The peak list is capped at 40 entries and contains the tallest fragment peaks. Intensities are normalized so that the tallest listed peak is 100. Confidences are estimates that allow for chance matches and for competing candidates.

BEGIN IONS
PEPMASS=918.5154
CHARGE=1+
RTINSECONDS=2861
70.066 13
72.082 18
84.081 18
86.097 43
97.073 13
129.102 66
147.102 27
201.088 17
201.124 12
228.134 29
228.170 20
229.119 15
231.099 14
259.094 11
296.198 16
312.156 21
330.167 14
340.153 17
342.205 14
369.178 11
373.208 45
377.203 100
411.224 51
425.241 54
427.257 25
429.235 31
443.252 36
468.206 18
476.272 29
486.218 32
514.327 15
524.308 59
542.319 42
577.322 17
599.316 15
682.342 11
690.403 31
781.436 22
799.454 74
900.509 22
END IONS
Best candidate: IDITVKET
Match probability: 99%
Calculated monoisotopic mass: 917.5070 Da
Precursor error: +1.3 ppm
Matched intensity: 63%
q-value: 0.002
Species: Homo sapiens
Measured neutral mass: 917.508 Da
Stretches of unproven order: I1-D2, K6-E7
Ions assigned: 72.08 is imm V, 84.08 is imm K-NH3, 86.10 is imm L/I, 201.12 is a2, 228.17 is int VK, 229.12 is b2, 231.10 is y2-H2O, 312.16 is int DIT-H2O, 330.17 is int DIT, 342.21 is b3, 377.20 is y3, 425.24 is b4-H2O, 429.24 is int DITV, 443.25 is b4, 476.27 is y4, 514.33 is a5, 524.31 is b5-H2O, 542.32 is b5, 577.32 is y5, 690.40 is y6, 781.44 is b7-H2O, 799.45 is b7, 900.51 is precursor-H2O

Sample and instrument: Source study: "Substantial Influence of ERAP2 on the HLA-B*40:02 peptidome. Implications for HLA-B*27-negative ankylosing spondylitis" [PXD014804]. The biological material was derived from Homo sapiens. Sample details: strain: HMy2.C1R transfected with HLA-B*40:02; material: B lymphoblastoid cells; extract: HLA class I-bound peptides (W6/32 immunoaffinity, acid elution). Enzyme field: none; sample not digested. Instrument = Q Exactive; fragmentation = HCD.